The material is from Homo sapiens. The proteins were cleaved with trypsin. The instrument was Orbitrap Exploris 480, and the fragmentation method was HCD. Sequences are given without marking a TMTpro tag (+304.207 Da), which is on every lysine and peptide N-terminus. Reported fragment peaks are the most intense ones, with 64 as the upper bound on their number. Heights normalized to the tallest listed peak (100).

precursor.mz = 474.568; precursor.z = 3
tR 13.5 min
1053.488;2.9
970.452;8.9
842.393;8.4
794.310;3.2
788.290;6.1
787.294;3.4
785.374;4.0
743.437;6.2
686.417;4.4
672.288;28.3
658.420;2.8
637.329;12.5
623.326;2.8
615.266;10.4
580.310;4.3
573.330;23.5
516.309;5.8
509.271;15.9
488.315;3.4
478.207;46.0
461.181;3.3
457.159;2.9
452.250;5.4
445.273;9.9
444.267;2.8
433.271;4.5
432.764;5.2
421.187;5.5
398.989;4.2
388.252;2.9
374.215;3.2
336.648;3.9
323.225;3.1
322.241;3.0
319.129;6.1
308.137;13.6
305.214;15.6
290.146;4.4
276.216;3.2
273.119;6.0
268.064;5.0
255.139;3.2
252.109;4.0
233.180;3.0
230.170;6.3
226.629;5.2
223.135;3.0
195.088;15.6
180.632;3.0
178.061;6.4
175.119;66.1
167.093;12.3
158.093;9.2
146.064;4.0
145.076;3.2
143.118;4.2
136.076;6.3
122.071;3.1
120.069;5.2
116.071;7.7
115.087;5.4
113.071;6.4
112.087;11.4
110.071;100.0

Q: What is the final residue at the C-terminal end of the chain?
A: Arginine (R).

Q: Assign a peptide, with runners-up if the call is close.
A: M[Oxidation]GAGLGHGMDR
Certainty: high, 99%

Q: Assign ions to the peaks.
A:
  110.071 immonium H
  175.119 y_1
  478.207 y_4
  672.288 y_6
  573.330 b_4-CH4SO
  509.271 b_2
  195.088 internal-GH
  305.214 tag ion
  308.137 y_5²⁺
  637.329 b_4
  167.093 internal-GH-CO
  112.087 immonium R-NH3
  615.266 y_5
  445.273 b_2-CH4SO
  158.093 y_1-NH3
  970.452 y_10
  842.393 y_8
  743.437 b_6-CH4SO
  273.119 y_2-NH3
  516.309 b_3-CH4SO
  421.187 y_3
  452.250 b_1
  290.146 y_2
  686.417 b_5-CH4SO
  580.310 b_3
  252.109 internal-GHG
  785.374 y_7
  336.648 y_6²⁺
  461.181 y_4-NH3